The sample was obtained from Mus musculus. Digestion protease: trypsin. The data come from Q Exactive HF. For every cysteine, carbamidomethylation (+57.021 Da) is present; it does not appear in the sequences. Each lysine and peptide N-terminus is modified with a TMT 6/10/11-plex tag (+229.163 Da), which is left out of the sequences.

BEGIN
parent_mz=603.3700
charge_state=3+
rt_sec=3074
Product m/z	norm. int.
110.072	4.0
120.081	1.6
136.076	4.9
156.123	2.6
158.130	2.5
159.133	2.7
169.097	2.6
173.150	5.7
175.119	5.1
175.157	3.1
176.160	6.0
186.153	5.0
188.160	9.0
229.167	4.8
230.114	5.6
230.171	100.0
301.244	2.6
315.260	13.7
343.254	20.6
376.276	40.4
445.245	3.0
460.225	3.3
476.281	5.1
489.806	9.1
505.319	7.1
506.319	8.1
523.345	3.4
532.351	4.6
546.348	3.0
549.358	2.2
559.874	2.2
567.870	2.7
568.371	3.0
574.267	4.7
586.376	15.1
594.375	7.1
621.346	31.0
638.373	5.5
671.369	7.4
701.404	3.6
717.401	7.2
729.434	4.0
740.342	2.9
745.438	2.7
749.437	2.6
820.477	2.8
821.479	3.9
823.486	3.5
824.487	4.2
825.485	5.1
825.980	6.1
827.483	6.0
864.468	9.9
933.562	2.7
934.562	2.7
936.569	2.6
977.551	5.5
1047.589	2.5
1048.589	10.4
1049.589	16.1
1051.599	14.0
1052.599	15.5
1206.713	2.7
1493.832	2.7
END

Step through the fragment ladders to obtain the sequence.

Precursor m/z 603.3700, charge 3+, neutral mass 1807.088 Da.

y series | from C-terminus | start H2O + H+ (19.018):
y1 376.276: +357.258 = K(+229.16)
y2 505.319: +129.043 = E
y4 717.401: +212.082 = perhaps D + P (order unknown)
From the final y ion to the full peptide (MH+): 1090.69 = unidentified residues

From the N-terminus, the b series, with one proton (1.007) as its origin:
b1 343.254: +342.247 = L/I with the terminal +229.16
b2 506.319: +163.065 = Y
b3 621.346: +115.027 = D
b(n) 1206.713: +585.367 = unidentified residues
How far from the last b ion to MH+ minus water? 583.37 = unidentified residues

Given the precursor mass, the b ion at 621.346 and the y ion at 717.401 break bonds that are 470.36 apart: perhaps K(+229.16) + L/I (order unknown)
Given the precursor mass, the b ion at 1206.713 and the y ion at 717.401 break bonds that are 115.01 apart: D
Given the precursor mass, the b ion at 1206.713 and the y ion at 505.319 break bonds that are 97.07 apart: P

From these steps alone: LYD[470.36]DPEK. Any L could be I.

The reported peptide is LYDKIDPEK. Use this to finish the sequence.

- K(+229.16)I: calculated 470.342, observed 470.36
Peptide mass: 1807.070 Da (calculated).

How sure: high
Fragment ions:
- Y immonium, 136.076
- cleaved tag, 230.171
- a1, 315.260
- b1, 343.254
- y1, 376.276
- b4^2, 489.806
- y2, 505.319
- b2, 506.319
- b5^2, 546.348
- internal DKI, 586.376
- y6^2, 594.375
- b3, 621.346
- internal DKID, 701.404
- y4, 717.401
- internal YDKI, 749.437
- b6, 1206.713